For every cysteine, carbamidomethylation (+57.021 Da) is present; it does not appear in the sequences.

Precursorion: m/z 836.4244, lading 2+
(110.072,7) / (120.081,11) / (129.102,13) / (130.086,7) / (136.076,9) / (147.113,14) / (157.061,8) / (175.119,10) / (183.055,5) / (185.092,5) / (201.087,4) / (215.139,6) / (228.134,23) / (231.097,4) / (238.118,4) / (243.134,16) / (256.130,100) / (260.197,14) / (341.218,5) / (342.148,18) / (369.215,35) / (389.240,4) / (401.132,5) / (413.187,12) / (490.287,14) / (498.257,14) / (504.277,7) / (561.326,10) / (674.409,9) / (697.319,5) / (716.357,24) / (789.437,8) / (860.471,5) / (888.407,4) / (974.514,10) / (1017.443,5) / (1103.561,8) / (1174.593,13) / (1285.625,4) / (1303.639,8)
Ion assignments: y1-H2O 129.102, y1-NH3 130.086, y1 147.113, b1 157.061, internal EA 201.087, internal LE-CO 215.139, a2 228.134, internal TE 231.097, b2-H2O 238.118, internal LE 243.134, b2 256.130, y2 260.197, a3 341.218, b3 369.215, y3 389.240, y4 490.287, b4 498.257, y5 561.326, y6 674.409, y7 789.437, y8 860.471, y9 974.514, y10 1103.561, y11 1174.593, y12-H2O 1285.625, y12 1303.639
Leading candidate: (+27.99)-QVLEAENADLATELK, very likely, 90%
Molecular formula: C71H118N18O28
Share of listed intensity explained: 74%
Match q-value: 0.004
Measured neutral mass: 1670.834 Da
Order taken from the database: none

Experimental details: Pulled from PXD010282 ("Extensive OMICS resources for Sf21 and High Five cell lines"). Species in the dataset: Spodoptera frugiperda and Trichoplusia ni. Sample conditions: strain: Sf21; material: cells; extract: tryptic peptides, high pH reversed-phase prefractionated; method: MaxQuant Andromeda peak list, HCD FTMS. The proteins were cleaved with trypsin. Fragment peaks have been charge-reduced to 1+ wherever their charge could be determined.